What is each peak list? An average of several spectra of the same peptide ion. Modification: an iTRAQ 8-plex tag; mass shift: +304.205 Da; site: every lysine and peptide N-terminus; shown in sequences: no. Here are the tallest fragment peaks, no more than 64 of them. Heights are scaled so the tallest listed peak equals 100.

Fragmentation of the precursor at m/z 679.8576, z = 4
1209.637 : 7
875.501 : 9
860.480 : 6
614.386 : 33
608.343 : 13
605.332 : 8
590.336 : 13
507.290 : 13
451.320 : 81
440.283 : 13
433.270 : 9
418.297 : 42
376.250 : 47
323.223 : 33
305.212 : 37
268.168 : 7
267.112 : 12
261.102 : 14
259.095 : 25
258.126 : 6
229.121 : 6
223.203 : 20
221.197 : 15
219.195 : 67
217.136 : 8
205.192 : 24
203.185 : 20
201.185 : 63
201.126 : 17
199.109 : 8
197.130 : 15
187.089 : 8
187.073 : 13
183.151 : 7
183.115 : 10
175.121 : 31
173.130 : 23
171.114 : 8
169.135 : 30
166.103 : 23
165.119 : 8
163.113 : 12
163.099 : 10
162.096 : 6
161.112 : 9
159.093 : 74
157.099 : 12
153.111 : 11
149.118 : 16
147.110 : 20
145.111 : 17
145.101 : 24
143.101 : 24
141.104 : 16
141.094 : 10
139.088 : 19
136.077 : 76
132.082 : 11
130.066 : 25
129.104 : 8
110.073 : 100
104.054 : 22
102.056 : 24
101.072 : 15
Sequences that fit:
- AMTPVAWWM(ox)LHEETVYK, 0.90
Formula: C112[13C]14H190N28[15N]2O32S2
Cleavages seen: 7 of 16
Source protein: Acid stress chaperone HdeB (hdeB, P0AET2)
Fragment annotation:
m/z 102.06: Imm-E
m/z 104.05: Imm-M
m/z 110.07: Imm-H
m/z 136.08: Imm-Y
m/z 159.09: Imm-W
m/z 268.17: int(PVA)
m/z 305.21: whole tag
m/z 376.25: b1
m/z 451.32: y1
m/z 507.29: b2
m/z 590.34: b3-H2O
m/z 605.33: y7++
m/z 608.34: b3
m/z 614.39: y2
m/z 875.50: b6
m/z 1209.64: y7

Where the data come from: The specimen is from Escherichia coli. The fragmentation method was HCD.